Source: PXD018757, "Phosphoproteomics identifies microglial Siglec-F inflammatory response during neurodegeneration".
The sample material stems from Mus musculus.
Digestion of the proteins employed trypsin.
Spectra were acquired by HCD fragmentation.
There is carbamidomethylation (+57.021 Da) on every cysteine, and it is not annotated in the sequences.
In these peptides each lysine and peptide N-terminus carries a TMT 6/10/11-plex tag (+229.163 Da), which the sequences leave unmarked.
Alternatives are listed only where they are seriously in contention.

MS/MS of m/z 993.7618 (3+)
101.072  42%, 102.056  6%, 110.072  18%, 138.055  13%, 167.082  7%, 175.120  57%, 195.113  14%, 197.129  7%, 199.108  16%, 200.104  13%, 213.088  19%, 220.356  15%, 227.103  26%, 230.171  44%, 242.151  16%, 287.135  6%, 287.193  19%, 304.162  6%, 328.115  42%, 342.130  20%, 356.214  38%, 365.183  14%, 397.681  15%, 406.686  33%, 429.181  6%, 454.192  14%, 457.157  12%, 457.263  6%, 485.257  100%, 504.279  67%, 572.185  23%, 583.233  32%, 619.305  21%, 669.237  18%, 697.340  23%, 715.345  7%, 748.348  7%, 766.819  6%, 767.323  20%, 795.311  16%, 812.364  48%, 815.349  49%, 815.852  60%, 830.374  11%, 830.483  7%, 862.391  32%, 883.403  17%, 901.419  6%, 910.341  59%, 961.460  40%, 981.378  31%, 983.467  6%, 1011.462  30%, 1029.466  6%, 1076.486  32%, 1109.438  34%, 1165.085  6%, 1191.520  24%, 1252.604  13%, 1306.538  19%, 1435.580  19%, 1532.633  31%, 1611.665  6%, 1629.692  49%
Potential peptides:
* GS[Phospho]EPDDAQLQPPEDDDVNEDTVER | 0.99
Cleavages seen: 20 of 23
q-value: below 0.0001
Order not shown by the fragments: P4-D5, L9-Q10, T21-V22
Assignments: 101.072 is imm. Q, 102.056 is imm. E, 175.120 is y1, 195.113 is int. PP, 199.108 is int. EP-CO, 200.104 is int. AQ, 213.088 is int. PD, 227.103 is int. EP, 230.171 is whole tag, 242.151 is int. QL, 287.135 is y2-NH3, 287.193 is b1, 304.162 is y2, 328.115 is int. PDD, 342.130 is int. EPD, 356.214 is b2-H3PO4, 454.192 is b2, 457.157 is int. EPDD, 485.257 is b3-H3PO4, 504.279 is y4, 572.185 is int. PEDDD, 583.233 is b3, 619.305 is y5, 669.237 is int. PPEDDD, 697.340 is b5-H3PO4, 748.348 is y6, 766.819 is y13(2+), 767.323 is a5, 795.311 is b5, 812.364 is b6-H3PO4, 815.349 is y14(2+), 815.852 is y14(2+) 13C, 862.391 is y7, 883.403 is b7-H3PO4, 910.341 is b6, 961.460 is y8, 981.378 is b7, 1011.462 is b8-H3PO4, 1076.486 is y9, 1109.438 is b8, 1191.520 is y10, 1252.604 is b10-H3PO4, 1306.538 is y11, 1435.580 is y12, 1532.633 is y13, 1611.665 is y14-H2O, 1629.692 is y14